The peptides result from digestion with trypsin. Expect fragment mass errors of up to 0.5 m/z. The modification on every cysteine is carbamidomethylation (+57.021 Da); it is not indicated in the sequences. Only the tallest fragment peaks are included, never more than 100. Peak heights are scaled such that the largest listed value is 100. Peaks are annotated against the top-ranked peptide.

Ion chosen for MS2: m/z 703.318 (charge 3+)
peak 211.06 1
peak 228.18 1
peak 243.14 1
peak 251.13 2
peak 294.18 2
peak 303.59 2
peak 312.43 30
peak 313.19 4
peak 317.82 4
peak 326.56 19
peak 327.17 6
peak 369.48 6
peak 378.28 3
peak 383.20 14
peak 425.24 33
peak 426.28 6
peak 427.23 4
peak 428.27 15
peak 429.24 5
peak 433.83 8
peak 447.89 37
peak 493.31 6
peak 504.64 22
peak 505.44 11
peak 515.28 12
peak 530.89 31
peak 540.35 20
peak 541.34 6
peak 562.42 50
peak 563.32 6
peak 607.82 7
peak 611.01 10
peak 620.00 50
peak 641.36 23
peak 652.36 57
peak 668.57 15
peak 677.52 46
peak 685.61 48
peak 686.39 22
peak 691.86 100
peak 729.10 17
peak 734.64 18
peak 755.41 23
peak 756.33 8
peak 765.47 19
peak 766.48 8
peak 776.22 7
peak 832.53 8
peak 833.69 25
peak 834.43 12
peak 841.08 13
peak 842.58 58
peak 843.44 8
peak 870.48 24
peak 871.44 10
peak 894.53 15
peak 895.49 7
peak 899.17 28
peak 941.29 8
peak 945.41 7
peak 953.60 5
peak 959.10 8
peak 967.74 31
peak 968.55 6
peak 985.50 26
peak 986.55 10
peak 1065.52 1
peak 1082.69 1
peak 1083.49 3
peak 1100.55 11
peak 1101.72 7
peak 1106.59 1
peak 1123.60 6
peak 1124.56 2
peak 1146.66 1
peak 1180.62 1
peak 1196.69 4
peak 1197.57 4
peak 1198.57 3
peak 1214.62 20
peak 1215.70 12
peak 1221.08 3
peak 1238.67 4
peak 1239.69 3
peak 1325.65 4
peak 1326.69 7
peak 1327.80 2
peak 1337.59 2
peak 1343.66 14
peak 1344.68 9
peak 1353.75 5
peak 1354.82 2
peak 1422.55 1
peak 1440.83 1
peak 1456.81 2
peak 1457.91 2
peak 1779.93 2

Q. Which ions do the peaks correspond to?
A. 425.24: y3 +IHR, 540.35: y4 +D, 641.36: y5 +T, 755.41: y6 +N, 378.28: y6++, 870.48: y7 +D, 985.50: y8 +D, 493.31: y8++, 1100.55: y9 +D, 1214.62: y10 +N, 607.82: y10++, 1343.66: y11 +E, 1456.81: y12 +L, 729.10: y12++, 841.08: y14++ +SH, 228.18: b2 +AR, 428.27: b4 +AE, 515.28: b5 +S, 652.36: b6 +H, 326.56: b6++, 765.47: b7 +L, 383.20: b7++, 894.53: b8 +E, 447.89: b8++, 504.64: b9++ +N, 1123.60: b10 +D, 562.42: b10++, 1238.67: b11 +D, 620.00: b11++, 1353.75: b12 +D, 677.52: b12++, 734.64: b13++ +N, 842.58: b15++ +TD, 899.17: b16++ +I, 967.74: b17++ +H, 294.18: y2-H2O, 1083.49: y9-NH3, 1197.57: y10-NH3, 611.01: b11-H2O++, 668.57: b12-H2O++, 312.43: y2 or y5-H2O++, 426.28: y3 isotope, 429.24: b4 isotope, 541.34: y4 isotope, 756.33: y6 isotope, 766.48: b7 isotope, 871.44: y7 isotope, 895.49: b8 isotope, 986.55: y8 isotope, 1101.72: y9 isotope, 1124.56: b10 isotope, 1198.57: y10-NH3 isotope, 1215.70: y10 isotope, 1239.69: b11 isotope, 1344.68: y11 isotope, 1354.82: b12 isotope, 1457.91: y12 isotope

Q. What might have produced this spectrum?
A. ARAESHLENDDDNTDIHR (0.99)

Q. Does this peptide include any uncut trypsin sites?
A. 1: after R2.

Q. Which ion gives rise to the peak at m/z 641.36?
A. Peak m/z 641.36 -> y5: the last 5 residues (TDIHR), charge 1+.

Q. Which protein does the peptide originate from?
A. ATP synthase epsilon chain (atpC, A6QIU6), residues 99 to 116.

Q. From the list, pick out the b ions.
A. b2, b4, b5, b6, b7, b8, b9, b10, b11, b12, b13, b15, b16 and b17.